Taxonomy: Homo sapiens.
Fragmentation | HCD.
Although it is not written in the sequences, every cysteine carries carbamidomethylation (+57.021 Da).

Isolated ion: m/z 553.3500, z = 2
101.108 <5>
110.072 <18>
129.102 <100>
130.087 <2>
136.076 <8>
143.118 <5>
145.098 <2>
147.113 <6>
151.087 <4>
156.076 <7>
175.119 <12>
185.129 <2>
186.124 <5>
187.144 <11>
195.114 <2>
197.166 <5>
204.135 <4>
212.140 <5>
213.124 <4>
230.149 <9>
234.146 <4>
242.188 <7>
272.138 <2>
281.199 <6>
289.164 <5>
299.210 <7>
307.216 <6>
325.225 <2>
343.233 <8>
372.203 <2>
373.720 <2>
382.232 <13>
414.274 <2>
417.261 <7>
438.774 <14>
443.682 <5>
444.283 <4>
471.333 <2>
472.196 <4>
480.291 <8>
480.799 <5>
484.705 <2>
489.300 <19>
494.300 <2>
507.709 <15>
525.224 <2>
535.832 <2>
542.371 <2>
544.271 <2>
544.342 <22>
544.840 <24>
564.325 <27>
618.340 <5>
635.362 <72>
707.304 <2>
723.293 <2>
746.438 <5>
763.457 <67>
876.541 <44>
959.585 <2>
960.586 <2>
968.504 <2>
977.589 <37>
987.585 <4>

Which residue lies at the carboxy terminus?
The residue is arginine (R).

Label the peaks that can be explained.
175.119 (y1 +R), 289.164 (y2 +N), 417.261 (y3 +K), 564.325 (y4 +F), 635.362 (y5 +A), 763.457 (y6 +K), 382.232 (y6^2), 876.541 (y7 +I), 438.774 (y7^2), 977.589 (y8 +T), 489.300 (y8^2), 230.149 (b2 +KT), 343.233 (b3 +I), 471.333 (b4 +K), 542.371 (b5 +A), 272.138 (y2-17), 618.340 (y5-17), 746.438 (y6-17), 373.720 (y6-17^2), 959.585 (y8-18), 480.291 (y8-18^2), 212.140 (b2-18), 213.124 (b2-17), 325.225 (b3-18), 101.108 (a1), 544.342 (prec-18^2), 242.188 (int. IK), 414.274 (int. TIKA), 544.840 (prec-18^2 13C)

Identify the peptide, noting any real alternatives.
KTIKAFKNR
Probability correct: 99%
Other possibilities: none in contention